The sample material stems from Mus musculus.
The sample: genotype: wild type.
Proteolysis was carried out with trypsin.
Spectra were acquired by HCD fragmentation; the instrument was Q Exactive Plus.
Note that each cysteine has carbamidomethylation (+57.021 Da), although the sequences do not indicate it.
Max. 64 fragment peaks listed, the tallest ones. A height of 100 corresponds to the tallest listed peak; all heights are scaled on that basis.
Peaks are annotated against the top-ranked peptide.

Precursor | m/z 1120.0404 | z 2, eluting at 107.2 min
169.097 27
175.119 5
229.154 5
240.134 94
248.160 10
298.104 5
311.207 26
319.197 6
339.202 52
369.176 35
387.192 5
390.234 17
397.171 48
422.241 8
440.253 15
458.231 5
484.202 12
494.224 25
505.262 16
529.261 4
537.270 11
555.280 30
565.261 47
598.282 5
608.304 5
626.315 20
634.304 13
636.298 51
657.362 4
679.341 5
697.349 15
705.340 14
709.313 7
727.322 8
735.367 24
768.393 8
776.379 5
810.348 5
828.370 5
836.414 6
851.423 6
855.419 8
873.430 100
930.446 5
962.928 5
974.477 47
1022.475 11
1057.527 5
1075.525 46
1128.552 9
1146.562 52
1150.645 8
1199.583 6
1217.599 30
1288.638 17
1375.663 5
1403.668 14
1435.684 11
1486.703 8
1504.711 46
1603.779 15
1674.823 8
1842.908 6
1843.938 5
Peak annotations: 169.097 = PA internal; 240.134 = PAA internal; 248.160 = y2; 298.104 = b3; 319.197 = y3; 339.202 = VPAA internal; 369.176 = a4; 390.234 = y4; 397.171 = b4; 440.253 = PAAVT internal; 484.202 = PAAED internal; 494.224 = b5; 505.262 = y5; 555.280 = PAAVTD internal; 565.261 = b6; 608.304 = a7; 634.304 = y6; 636.298 = b7; 705.340 = y7; 735.367 = b8; 776.379 = y8; 836.414 = b9; 855.419 = y9-H2O; 873.430 = y9; 974.477 = y10; 1022.475 = b11; 1075.525 = y11; 1128.552 = y12-H2O; 1146.562 = y12; 1199.583 = y13-H2O; 1217.599 = y13; 1288.638 = y14; 1403.668 = y15; 1486.703 = y16-H2O; 1504.711 = y16; 1603.779 = y17; 1674.823 = y18; 1842.908 = y20
First choice: (-17.03)-QADVPAAVTDAAATTPAAEDAATK, 0.99
Modified residues: cyclisation to pyroglutamate on the N-terminus | Formula: C94H151N25O38 | Calculated mass: 2238.0652 Da | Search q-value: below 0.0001 | Protein match: Neuromodulin (Gap43, P06837) | Taxon: Mus musculus | Observed mass: 2238.066 Da